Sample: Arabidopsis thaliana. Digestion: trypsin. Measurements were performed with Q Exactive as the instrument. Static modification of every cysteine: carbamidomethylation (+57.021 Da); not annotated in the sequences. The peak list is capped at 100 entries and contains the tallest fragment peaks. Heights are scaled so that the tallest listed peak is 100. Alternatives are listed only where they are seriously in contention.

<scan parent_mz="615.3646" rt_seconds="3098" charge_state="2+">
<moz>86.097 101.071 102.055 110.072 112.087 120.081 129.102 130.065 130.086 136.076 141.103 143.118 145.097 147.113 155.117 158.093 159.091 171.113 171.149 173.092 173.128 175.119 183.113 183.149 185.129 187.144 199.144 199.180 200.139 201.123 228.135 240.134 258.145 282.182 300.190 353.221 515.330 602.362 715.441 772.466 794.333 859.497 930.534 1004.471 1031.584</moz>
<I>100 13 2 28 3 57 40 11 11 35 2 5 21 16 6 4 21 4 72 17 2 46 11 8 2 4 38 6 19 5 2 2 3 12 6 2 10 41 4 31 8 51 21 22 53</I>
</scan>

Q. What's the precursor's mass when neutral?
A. It comes to 1228.715 Da, via (m/z − 1.00728) × 2.

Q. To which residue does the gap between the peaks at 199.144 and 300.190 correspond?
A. The difference is 101.046, which corresponds to threonine (T), residue mass 101.048.

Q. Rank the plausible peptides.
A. VVTASGLSGAVIR
Est. probability: 99%

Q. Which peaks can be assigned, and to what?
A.
m/z 86.097: L/I immonium
m/z 112.087: R-17 immonium
m/z 143.118: int GL-28
m/z 145.097: int TA-28
m/z 158.093: y1-17
m/z 171.113: int GL
m/z 171.149: a2
m/z 173.092: int TA
m/z 173.128: int VT-28
m/z 175.119: y1
m/z 183.113: int VT-18
m/z 199.144: b2
m/z 201.123: int VT
m/z 228.135: int GAV
m/z 240.134: int SGL-18
m/z 258.145: int SGL
m/z 282.182: b3-18
m/z 300.190: b3
m/z 353.221: b4-18
m/z 515.330: y5
m/z 602.362: y6
m/z 715.441: y7
m/z 772.466: y8
m/z 859.497: y9
m/z 930.534: y10
m/z 1031.584: y11

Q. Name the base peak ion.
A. The peak at m/z 86.097 is the ion L/I immonium, which here means the immonium ion of leucine or isoleucine.

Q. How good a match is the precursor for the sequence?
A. theoretical_mz=615.3642; error=+0.6 ppm.